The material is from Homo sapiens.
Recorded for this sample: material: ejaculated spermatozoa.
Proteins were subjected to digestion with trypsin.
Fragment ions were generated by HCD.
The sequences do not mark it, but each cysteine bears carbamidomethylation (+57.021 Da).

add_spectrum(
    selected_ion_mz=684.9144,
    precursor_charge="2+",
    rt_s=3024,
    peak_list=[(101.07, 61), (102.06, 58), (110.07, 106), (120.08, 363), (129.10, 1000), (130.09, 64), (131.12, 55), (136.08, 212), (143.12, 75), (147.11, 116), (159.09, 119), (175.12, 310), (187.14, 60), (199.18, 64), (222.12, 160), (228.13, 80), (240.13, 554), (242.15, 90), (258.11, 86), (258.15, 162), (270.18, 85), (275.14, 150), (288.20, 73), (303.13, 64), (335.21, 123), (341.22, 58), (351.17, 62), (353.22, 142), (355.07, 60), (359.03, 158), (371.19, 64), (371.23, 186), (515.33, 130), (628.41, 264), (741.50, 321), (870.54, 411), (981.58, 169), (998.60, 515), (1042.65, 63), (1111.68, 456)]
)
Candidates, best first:
#1 EKLQEILNLLR (very strong)
Modifications: none; Formula: C61H109N17O18; Precursor mass error: +0.4 ppm; Intensity explained: 57%; From protein: Probable E3 ubiquitin-protein ligase TRIML1 (TRIML1, Q8N9V2); Location: 137-147; Taxon: Homo sapiens; Observed mass: 1367.814 Da
Peak labels:
  101.07 immonium Q
  102.06 a1
  175.12 y1
  228.13 int. LN
  240.13 b2-18
  242.15 int. LQ
  258.11 int. QE
  258.15 b2
  288.20 y2
  341.22 int. ILN
  353.22 b3-18
  371.19 int. LQE
  371.23 b3
  515.33 y4
  628.41 y5
  741.50 y6
  870.54 y7
  981.58 y8-17
  998.60 y8
  1111.68 y9